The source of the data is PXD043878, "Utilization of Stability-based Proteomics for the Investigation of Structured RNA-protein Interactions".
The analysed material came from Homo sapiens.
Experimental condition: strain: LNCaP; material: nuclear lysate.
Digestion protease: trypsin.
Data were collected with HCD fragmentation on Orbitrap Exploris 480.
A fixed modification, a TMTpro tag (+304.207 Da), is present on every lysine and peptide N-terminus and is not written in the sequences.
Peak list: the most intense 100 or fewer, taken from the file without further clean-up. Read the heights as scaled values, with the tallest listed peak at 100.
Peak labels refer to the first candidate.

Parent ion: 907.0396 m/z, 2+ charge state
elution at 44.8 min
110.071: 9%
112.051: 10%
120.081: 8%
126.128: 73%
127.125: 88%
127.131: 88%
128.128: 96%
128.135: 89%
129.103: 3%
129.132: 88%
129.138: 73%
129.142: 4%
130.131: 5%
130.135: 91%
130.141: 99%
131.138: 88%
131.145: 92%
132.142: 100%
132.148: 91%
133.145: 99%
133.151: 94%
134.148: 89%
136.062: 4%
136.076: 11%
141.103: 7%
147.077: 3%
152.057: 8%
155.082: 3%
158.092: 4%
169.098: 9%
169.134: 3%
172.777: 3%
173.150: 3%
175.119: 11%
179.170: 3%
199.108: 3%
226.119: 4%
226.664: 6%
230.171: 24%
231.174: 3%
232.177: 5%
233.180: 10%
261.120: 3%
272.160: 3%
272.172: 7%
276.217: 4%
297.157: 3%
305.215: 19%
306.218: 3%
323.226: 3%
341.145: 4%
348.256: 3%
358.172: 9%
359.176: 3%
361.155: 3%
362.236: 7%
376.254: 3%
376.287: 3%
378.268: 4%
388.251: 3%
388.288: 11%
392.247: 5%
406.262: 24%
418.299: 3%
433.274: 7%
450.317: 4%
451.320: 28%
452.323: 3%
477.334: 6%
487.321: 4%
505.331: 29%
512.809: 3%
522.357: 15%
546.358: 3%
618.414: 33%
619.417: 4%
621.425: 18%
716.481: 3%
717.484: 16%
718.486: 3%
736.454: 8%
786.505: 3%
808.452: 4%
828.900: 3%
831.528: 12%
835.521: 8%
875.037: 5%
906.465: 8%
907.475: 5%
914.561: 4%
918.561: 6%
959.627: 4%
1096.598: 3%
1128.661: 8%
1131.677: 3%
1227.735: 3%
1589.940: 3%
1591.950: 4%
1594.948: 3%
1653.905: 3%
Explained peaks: y_1 +K at 451.320, y_2 +A at 522.357, y_3 +V at 621.425, y_4 +D at 736.454, y_5 +V at 835.521, y_7 +NM[Oxidation] at 1096.598, b_1 +T at 406.262, b_2 +V at 505.331, b_3 +I at 618.414, b_4 +V at 717.484, b_5 +N at 831.528, y_6-CH4SO at 918.561, y_8-CH4SO at 1131.677, b_2-H2O at 487.321, b_6-CH4SO at 914.561, b_8-CH4SO at 1128.661, b_9-CH4SO at 1227.735, a_1 at 378.268, a_2 at 477.334, precursor-CH4SO++ at 875.037, internal VNM[Oxidation] at 361.155, cleaved tag at 305.215, reporter at 126.128, reporter at 127.125, reporter at 127.131, reporter at 128.128, reporter at 128.135, reporter at 129.132, reporter at 129.138, reporter at 129.142, reporter at 130.131, reporter at 130.135, reporter at 130.141, reporter at 131.138, reporter at 131.145, reporter at 132.142, reporter at 132.148, reporter at 133.145, reporter at 133.151, reporter at 134.148, cleaved tag isotope at 306.218, y_1 isotope at 452.323, b_3 isotope at 619.417, b_4 isotope at 718.486
Best hit: TVIVNM[Oxidation]VDVAK
How sure: secure
Formula: C68[13C]14H143N15[15N]4O23S
Calculated mass: 1812.0676 Da
Mass error: -1.6 ppm
Explained intensity: 85%
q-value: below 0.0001
Source protein: Eukaryotic translation initiation factor 5 (EIF5, P55010)
Species: Homo sapiens
Stretches of unproven order: none